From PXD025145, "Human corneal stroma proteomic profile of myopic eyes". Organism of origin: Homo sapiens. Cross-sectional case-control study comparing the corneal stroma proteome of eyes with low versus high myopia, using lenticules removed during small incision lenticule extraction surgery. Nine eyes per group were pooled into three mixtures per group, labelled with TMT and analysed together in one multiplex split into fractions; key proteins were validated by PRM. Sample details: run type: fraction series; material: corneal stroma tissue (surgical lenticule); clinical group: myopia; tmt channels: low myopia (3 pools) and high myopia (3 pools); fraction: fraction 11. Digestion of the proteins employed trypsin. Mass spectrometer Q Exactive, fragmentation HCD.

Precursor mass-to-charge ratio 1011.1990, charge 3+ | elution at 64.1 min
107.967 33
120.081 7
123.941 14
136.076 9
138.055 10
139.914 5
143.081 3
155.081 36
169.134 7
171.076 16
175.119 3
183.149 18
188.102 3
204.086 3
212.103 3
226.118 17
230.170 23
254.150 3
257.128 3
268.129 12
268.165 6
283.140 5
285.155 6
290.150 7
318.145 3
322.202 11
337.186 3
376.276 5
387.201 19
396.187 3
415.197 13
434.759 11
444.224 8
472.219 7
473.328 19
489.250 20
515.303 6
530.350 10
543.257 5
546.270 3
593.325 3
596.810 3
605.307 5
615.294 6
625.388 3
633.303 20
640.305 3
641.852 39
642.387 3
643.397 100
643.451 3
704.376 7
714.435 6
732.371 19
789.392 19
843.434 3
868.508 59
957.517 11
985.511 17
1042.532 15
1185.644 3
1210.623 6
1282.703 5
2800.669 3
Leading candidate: (+229.16)-GSDGSVGPVGPAGPIGSAGPP(+15.99)GFPGAP(+15.99)GPK(+229.16) - 70%; or another sequence or form - 30%
Precursor neutral mass: 3030.575 Da
Interpreted peaks:
107.967 33 unassigned
120.081 7 imm(F)
123.941 14 unassigned
136.076 9 unassigned
138.055 10 unassigned
139.914 5 unassigned
143.081 3 internal P(+15.99)G-CO
155.081 36 internal GP
169.134 7 unassigned
171.076 16 internal P(+15.99)G
175.119 3 unassigned
183.149 18 unassigned
188.102 3 unassigned
204.086 3 unassigned
212.103 3 unassigned
226.118 17 internal GPA
230.170 23 whole tag
254.150 3 internal VGP
257.128 3 unassigned
268.129 12 internal GPP(+15.99)
268.165 6 internal GPI
283.140 5 internal GPAG
285.155 6 unassigned
290.150 7 unassigned
318.145 3 internal P(+15.99)GF
322.202 11 y4²⁺
337.186 3 unassigned
376.276 5 y1
387.201 19 unassigned
396.187 3 internal PGAP(+15.99)G
415.197 13 internal PP(+15.99)GF
434.759 11 y7²⁺
444.224 8 unassigned
472.219 7 internal P(+15.99)GFPG
473.328 19 y2
489.250 20 b3
515.303 6 unassigned
530.350 10 y3
543.257 5 internal P(+15.99)GFPGA
546.270 3 b4
593.325 3 y10²⁺
596.810 3 unassigned
605.307 5 a5
615.294 6 b5-H2O
625.388 3 y4-H2O
633.303 20 b5
640.305 3 unassigned
641.852 39 y11²⁺
642.387 3 unassigned
643.397 100 y4
643.451 3 unassigned
704.376 7 a6
714.435 6 y5
732.371 19 b6
789.392 19 b7
843.434 3 unassigned
868.508 59 y7
957.517 11 a9
985.511 17 b9
1042.532 15 b10
1185.644 3 y10
1210.623 6 b12
1282.703 5 y11
2800.669 3 unassigned